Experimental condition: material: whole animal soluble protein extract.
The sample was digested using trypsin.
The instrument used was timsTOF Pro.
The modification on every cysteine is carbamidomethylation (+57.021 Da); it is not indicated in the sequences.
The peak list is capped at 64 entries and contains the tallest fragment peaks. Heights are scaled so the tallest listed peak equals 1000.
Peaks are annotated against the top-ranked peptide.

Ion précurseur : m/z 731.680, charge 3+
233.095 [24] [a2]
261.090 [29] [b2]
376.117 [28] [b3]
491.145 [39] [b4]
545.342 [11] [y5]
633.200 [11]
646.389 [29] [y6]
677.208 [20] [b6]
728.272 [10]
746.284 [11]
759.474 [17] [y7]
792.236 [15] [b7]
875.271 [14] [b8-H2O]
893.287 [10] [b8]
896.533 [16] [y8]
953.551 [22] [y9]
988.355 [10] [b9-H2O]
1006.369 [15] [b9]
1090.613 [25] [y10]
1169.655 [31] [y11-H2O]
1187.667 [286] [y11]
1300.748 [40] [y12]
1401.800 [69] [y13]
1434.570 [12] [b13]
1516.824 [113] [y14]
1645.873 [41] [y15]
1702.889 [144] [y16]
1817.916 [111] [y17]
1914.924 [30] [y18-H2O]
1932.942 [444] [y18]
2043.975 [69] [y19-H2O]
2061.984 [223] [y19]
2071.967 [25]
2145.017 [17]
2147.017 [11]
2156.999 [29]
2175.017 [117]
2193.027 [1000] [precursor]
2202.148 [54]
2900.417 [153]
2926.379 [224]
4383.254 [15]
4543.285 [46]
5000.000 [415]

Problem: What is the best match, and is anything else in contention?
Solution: MEDDGEDTIPHGHITSLAVR, probability 99%

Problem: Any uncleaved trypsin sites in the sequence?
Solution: There are none.

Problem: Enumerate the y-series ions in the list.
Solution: y5, y6, y7, y8, y9, y10, y11, y12, y13, y14, y15, y16, y17, y18 and y19.